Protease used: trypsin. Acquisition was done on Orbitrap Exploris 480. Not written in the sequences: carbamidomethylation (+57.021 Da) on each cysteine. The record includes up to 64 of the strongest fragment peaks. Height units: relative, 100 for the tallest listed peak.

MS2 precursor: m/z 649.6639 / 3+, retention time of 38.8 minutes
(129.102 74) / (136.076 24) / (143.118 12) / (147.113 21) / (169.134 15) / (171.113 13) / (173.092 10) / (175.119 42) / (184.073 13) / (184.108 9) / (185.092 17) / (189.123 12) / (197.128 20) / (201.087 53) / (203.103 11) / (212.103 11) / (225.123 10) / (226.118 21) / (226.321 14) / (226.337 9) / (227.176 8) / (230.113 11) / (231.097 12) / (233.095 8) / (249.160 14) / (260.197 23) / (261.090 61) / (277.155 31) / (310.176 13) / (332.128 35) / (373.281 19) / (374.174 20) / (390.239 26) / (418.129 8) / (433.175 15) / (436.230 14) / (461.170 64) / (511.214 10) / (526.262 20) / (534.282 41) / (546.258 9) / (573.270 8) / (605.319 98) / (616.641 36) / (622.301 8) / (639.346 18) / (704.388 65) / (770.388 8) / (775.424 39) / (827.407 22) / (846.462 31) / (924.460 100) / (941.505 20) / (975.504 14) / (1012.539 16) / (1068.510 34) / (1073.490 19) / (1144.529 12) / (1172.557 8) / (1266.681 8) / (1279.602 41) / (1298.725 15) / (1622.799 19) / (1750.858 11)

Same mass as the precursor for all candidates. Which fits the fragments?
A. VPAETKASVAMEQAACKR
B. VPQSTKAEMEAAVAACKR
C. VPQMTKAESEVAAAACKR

VPQSTKAEMEAAVAACKR, option B. Matched b and y ions by option: 6 for A, 13 for B and 9 for C.

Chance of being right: 0.99
Assigned peaks: 169.134 is a(2), 175.119 is y(1), 197.128 is b(2), 332.128 is AEM internal, 461.170 is AEME internal, 534.282 is y(4), 605.319 is y(5), 616.641 is y(17)(3+), 622.301 is b(12)(2+), 704.388 is y(6), 775.424 is y(7), 846.462 is y(8), 924.460 is y(17)(2+), 975.504 is y(9), 1172.557 is b(11), 1622.799 is y(15), 1750.858 is y(16)
Probably mixed in: QTGSPGMIYSTR (2+), giving 230.113 is b(2), 526.262 is y(4), 639.346 is y(5), 770.388 is y(6), 827.407 is y(7), 1068.510 is y(10)